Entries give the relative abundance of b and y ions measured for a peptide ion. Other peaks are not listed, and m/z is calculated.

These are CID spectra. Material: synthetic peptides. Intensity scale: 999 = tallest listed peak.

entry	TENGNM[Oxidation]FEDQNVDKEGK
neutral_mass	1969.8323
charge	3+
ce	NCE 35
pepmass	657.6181
m/e	norm. int.	Annotation
204.134	11	y2
231.098	88	b2
231.140	88	y4(2+)
288.653	1	y5(2+)
333.177	4	y3
345.140	6	b3
395.209	5	y7(2+)
402.162	4	b4
459.238	21	y8(2+)
461.272	19	y4
516.751	24	y9(2+)
576.299	17	y5
581.273	61	y10(2+)
663.240	1	b6
675.367	4	y6
728.325	29	y12(2+)
785.346	33	y13(2+)
789.410	3	y7
810.309	3	b7
813.857	188	y14(2+)
870.878	999	y15(2+)
884.360	25	b15(2+)
912.871	2	b16(2+)
917.469	6	y8
935.400	27	y16(2+)
939.351	4	b8
1032.496	3	y9
1054.378	7	b9
1161.538	2	y10
1395.548	1	b12
1510.575	1	b13
//

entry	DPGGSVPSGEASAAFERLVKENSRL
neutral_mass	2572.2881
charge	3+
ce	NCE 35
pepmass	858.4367
m/e	norm. int.	Annotation
245.143	1	y4(2+)
270.108	4	b3
288.203	1	y2
327.130	11	b4
375.235	1	y3
414.162	23	b5
423.246	1	y7(2+)
489.278	5	y4
513.230	104	b6
557.838	2	y9(2+)
610.283	3	b7
618.321	6	y5
622.359	3	y10(2+)
695.894	7	y11(2+)
697.315	7	b8
731.412	3	y12(2+)
746.416	7	y6
754.337	5	b9
808.371	11	b17(2+)
810.447	14	y14(2+)
845.484	4	y7
883.379	4	b10
910.487	11	y16(2+)
914.447	4	b19(2+)
938.997	30	y17(2+)
954.416	3	b11
958.568	2	y8
978.495	4	b20(2+)
982.513	37	y18(2+)
1031.040	999	y19(2+)
1041.448	6	b12
1043.016	3	b21(2+)
1080.574	184	y20(2+)
1100.037	4	b22(2+)
1112.485	2	b13
1114.669	7	y9
1124.090	117	y21(2+)
1143.553	8	b23(2+)
1152.601	94	y22(2+)
1181.111	92	y23(2+)
1183.523	6	b14
1221.604	2	b24(2+)
1229.638	2	y24(2+)
1243.712	5	y10
1330.591	1	b15
1390.780	1	y11
1459.634	1	b16
1461.817	1	y12
1615.735	1	b17
1728.819	1	b18
1827.887	1	b19
//

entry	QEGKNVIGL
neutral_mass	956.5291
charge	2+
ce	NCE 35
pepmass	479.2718
m/e	norm. int.	Annotation
189.123	999	y2
258.108	196	b2
302.207	287	y3
315.130	21	b3
350.721	24	y7(2+)
385.214	217	b7(2+)
401.276	38	y4
413.725	375	b8(2+)
415.243	15	y8(2+)
443.225	26	b4
515.319	66	y5
643.414	31	y6
656.336	95	b6
700.435	435	y7
769.420	215	b7
826.442	26	b8
829.478	26	y8
//

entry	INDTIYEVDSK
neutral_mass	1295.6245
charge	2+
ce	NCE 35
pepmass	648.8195
m/e	norm. int.	Annotation
228.134	74	b2
234.145	67	y2
343.161	99	b3
349.172	123	y3
427.219	92	y7(2+)
444.209	144	b4
448.240	112	y4
535.256	6	y9(2+)
557.293	231	b5
577.283	179	y5
592.278	20	y10(2+)
720.356	45	b6
740.346	999	y6
849.399	44	b7
853.430	287	y7
948.467	68	b8
954.478	213	y8
1063.494	77	b9
1069.505	419	y9
1150.526	9	b10
1183.548	110	y10
//

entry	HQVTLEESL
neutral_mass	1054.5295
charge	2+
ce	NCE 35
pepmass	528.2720
m/e	norm. int.	Annotation
219.134	298	y2
266.125	13	b2
348.177	186	y3
354.687	21	b6(2+)
365.193	73	b3
419.209	158	b7(2+)
462.725	999	b8(2+)
466.241	67	b4
477.219	170	y4
579.325	225	b5
590.303	54	y5
691.351	75	y6
708.367	417	b6
790.419	1	y7
837.410	684	b7
918.478	1	y8
924.442	332	b8
//

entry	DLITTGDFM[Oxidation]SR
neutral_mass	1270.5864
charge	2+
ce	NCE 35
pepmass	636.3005
m/e	norm. int.	Annotation
229.118	233	b2
262.151	40	y2
336.145	1	y5(2+)
342.202	289	b3
409.186	74	y3
415.179	28	y7(2+)
443.250	206	b4
465.703	62	y8(2+)
522.245	416	y9(2+)
544.298	88	b5
556.255	107	y4
578.787	14	y10(2+)
601.319	51	b6
671.282	132	y5
716.346	47	b7
728.303	683	y6
829.351	437	y7
863.415	32	b8
930.399	999	y8
1010.450	34	b9
1043.483	76	y9
1097.482	15	b10
//